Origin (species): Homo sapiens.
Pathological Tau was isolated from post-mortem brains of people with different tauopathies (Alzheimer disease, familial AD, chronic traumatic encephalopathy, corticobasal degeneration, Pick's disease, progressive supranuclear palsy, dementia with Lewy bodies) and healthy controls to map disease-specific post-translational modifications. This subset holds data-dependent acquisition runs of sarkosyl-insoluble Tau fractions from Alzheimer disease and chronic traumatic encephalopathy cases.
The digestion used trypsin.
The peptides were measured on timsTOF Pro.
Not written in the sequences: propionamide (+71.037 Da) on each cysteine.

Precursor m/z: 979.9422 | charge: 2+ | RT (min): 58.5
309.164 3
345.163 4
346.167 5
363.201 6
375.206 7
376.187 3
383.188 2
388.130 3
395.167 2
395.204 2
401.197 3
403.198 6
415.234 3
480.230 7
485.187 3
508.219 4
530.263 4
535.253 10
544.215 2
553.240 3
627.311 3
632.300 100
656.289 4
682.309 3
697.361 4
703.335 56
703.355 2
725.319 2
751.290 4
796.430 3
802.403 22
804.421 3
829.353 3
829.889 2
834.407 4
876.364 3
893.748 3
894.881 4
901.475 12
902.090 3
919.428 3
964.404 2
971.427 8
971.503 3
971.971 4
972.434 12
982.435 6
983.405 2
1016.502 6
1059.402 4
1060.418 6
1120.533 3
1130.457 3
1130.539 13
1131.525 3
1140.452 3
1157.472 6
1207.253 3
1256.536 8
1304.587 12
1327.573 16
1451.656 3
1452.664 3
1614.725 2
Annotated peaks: 363.201 = y3; 535.253 = y5; 632.300 = y6; 703.335 = y7; 802.403 = y8; 901.475 = y9; 1016.502 = y10; 1130.539 = y11; 1304.587 = y12; 1451.656 = y13; 1614.725 = y14; 894.881 = y15++; 345.163 = b3; 508.219 = b4; 829.353 = b6; 1157.472 = b9; 1256.536 = b10; 1327.573 = b11; 346.167 = y3-NH3; 1140.452 = b9-NH3; 480.230 = a4; 971.427 = p-NH3++; 485.187 = internal CYF; 1452.664 = y13 M+1
Interpretation: LGCYFCNDVVAPGDSTR
Assignment confidence: 99%
Modifications: only the fixed ones
Formula: C83H127N23O28S2
Explained intensity: 69%
Bond coverage: 12 of 16
Protein: Ubiquitin-like modifier-activating enzyme ATG7 (ATG7, O95352)